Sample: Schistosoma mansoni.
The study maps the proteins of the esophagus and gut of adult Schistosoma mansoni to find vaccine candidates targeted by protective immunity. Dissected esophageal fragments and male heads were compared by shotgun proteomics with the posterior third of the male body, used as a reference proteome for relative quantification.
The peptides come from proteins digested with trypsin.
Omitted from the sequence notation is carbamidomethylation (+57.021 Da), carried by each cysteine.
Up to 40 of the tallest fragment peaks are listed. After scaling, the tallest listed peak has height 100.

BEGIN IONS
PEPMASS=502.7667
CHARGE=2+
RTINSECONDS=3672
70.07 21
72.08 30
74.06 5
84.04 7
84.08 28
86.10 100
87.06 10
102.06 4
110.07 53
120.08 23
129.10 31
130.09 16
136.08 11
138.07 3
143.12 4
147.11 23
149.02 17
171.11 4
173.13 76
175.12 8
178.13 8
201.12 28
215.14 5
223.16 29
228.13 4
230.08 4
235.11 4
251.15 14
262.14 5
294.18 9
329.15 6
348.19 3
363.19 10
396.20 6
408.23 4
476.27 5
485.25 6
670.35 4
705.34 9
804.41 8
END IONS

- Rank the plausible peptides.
  SLVNDLTDK
Reliability: confident, 99%

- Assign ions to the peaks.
  y1 147.11
y2 262.14
y3 363.19
y4 476.27
y6 705.34
y7 804.41
b2 201.12
y1-H2O 129.10
y1-NH3 130.09
a2 173.13
internal LT 215.14
internal ND 230.08
internal VND 329.15
Imm-V 72.08
Imm-T 74.06
Imm-K-NH3 84.08
Imm-L/I 86.10
Imm-N 87.06